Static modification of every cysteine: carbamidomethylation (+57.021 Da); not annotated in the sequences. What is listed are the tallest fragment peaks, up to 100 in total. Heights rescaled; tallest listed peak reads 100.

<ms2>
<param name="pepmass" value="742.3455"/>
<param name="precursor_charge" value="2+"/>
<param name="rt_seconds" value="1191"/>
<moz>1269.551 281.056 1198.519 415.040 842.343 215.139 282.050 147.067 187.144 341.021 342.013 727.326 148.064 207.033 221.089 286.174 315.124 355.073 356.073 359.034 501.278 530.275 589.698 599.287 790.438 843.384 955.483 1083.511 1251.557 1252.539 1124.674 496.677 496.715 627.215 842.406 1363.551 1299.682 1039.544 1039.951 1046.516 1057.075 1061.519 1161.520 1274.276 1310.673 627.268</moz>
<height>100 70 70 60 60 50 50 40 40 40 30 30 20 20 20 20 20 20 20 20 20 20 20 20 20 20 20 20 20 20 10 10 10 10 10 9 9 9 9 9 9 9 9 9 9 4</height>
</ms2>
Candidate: TLADQIDNSYGMR 90%
Modifications: none; Theoretical neutral mass: 1482.6773 Da; Precursor error: -0.6 ppm; Matched intensity: 37%; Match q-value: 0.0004; Precursor neutral mass: 1482.676 Da; Residues the ladder does not order: T1-L2, D4-I6, N8-R13
Assignments: [(727.326, "y6"), (842.343, "y7"), (1198.519, "y10"), (1269.551, "y11"), (215.139, "b2"), (286.174, "b3"), (1251.557, "y11-H2O"), (1252.539, "y11-NH3"), (1161.520, "b11-NH3"), (187.144, "a2")]

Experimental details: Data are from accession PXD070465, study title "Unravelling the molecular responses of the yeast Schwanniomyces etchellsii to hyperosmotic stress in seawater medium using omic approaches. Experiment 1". Protein digestion was performed with trypsin. The peptides were measured on TripleTOF 6600+.